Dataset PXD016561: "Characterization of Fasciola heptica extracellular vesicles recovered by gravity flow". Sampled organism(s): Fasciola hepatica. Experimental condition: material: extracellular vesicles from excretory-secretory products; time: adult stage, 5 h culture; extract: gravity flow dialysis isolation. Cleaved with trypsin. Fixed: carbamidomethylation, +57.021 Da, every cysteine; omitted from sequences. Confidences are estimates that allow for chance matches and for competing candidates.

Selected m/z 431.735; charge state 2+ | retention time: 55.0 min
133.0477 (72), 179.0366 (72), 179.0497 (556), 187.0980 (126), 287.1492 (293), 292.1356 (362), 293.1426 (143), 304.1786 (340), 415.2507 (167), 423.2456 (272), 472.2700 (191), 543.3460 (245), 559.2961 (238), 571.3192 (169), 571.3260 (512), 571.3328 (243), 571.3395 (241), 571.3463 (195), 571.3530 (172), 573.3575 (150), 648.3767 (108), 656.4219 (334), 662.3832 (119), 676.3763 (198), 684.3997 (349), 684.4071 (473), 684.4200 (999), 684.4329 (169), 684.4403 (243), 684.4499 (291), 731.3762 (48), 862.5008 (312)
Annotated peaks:
m/z 179.0497: y1
m/z 292.1356: y2
m/z 559.2961: y5
m/z 304.1786: b2
m/z 472.2700: b4
m/z 571.3328: b5
m/z 684.4200: b6
m/z 287.1492: b2-NH3
m/z 543.3460: a5
Best hit: FRPAVLC
Match confidence: high
Lower-ranked matches: -
Monoisotopic mass: 861.4531 Da; Bonds covered: 4 of 6; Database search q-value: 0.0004